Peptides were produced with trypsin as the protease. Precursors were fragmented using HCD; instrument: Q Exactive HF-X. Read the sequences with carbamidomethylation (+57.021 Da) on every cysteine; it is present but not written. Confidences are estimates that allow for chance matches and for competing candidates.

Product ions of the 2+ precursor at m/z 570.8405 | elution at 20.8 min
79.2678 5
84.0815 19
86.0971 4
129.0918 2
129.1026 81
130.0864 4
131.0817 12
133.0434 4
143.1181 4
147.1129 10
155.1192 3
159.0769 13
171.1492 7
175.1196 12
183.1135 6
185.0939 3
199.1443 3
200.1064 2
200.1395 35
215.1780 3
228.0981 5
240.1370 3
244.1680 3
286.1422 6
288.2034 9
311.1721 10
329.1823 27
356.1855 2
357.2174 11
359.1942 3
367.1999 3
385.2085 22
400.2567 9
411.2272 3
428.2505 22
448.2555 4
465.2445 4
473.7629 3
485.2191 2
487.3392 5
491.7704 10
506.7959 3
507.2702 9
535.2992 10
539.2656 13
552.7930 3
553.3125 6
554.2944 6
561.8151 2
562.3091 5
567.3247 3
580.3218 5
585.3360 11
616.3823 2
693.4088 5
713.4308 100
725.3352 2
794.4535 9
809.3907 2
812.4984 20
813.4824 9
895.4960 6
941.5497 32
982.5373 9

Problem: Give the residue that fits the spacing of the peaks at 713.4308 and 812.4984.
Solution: Subtraction gives 99.0676, which matches the residue mass of valine (V) (99.0684).

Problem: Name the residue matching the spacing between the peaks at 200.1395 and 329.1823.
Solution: The residue matching the gap of 129.0428 is glutamate (E), residue mass 129.0426.

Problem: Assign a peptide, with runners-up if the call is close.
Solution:
1. AKEVPEAIRK 99%

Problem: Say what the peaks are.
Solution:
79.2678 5 unassigned
84.0815 19 imm K-NH3
86.0971 4 imm L/I
129.0918 2 unassigned
129.1026 81 y1-H2O
130.0864 4 y1-NH3
131.0817 12 unassigned
133.0434 4 unassigned
143.1181 4 unassigned
147.1129 10 y1
155.1192 3 unassigned
159.0769 13 unassigned
171.1492 7 unassigned
175.1196 12 unassigned
183.1135 6 b2-NH3
185.0939 3 unassigned
199.1443 3 unassigned
200.1064 2 unassigned
200.1395 35 b2
215.1780 3 unassigned
228.0981 5 unassigned
240.1370 3 unassigned
244.1680 3 unassigned
286.1422 6 unassigned
288.2034 9 unassigned
311.1721 10 b3-H2O
329.1823 27 b3
356.1855 2 unassigned
357.2174 11 y6++
359.1942 3 unassigned
367.1999 3 unassigned
385.2085 22 unassigned
400.2567 9 a4
411.2272 3 b4-NH3
428.2505 22 b4
448.2555 4 unassigned
465.2445 4 unassigned
473.7629 3 unassigned
485.2191 2 unassigned
487.3392 5 y4
491.7704 10 unassigned
506.7959 3 unassigned
507.2702 9 unassigned
535.2992 10 unassigned
539.2656 13 unassigned
552.7930 3 unassigned
553.3125 6 unassigned
554.2944 6 unassigned
561.8151 2 unassigned
562.3091 5 unassigned
567.3247 3 internal-PEAIR
580.3218 5 unassigned
585.3360 11 unassigned
616.3823 2 y5
693.4088 5 unassigned
713.4308 100 y6
725.3352 2 unassigned
794.4535 9 unassigned
809.3907 2 unassigned
812.4984 20 y7
813.4824 9 unassigned
895.4960 6 unassigned
941.5497 32 y8
982.5373 9 unassigned
Probable second peptide in the scan: ASSTTIRYNK, 2+, precursor 570.80. Ions: 159.0769 -> b2, 580.3218 -> y4, 693.4088 -> y5, 794.4535 -> y6, 895.4960 -> y7, 982.5373 -> y8